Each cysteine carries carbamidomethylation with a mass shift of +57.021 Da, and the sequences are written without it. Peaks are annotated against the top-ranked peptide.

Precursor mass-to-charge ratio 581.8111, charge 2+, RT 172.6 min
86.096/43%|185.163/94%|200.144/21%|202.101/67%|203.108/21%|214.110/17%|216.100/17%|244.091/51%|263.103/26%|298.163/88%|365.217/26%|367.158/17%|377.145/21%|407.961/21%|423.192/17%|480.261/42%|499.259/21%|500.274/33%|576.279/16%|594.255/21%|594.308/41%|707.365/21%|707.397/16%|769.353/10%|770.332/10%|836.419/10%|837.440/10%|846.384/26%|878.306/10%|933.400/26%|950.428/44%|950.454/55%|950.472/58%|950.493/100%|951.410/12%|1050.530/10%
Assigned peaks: 365.217 y3+ +FAK, 480.261 y4+ +D, 594.308 y5+ +N, 707.365 y6+ +I, 836.419 y7+ +E, 950.454 y8+ +N, 200.144 y2-H2O+, 576.279 y5-H2O+, 933.400 y8-NH3+, 185.163 a2+, 377.145 int. NDF, 86.096 imm(L/I)
Peptide: LVNEINDFAK (99%)
Calculated monoisotopic mass: 1161.6030 Da
Mass error: +4.0 ppm
Share of listed intensity explained: 36%
Backbone bonds with an ion: 6 of 9
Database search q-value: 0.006
Precursor neutral mass: 1161.608 Da

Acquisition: The sample is from Xenopus laevis. NanoLC-MS/MS with miniaturized spray columns on Orbitrap Fusion Lumos, TripleTOF 5600 or Q Exactive. Peptides were generated by digestion with trypsin.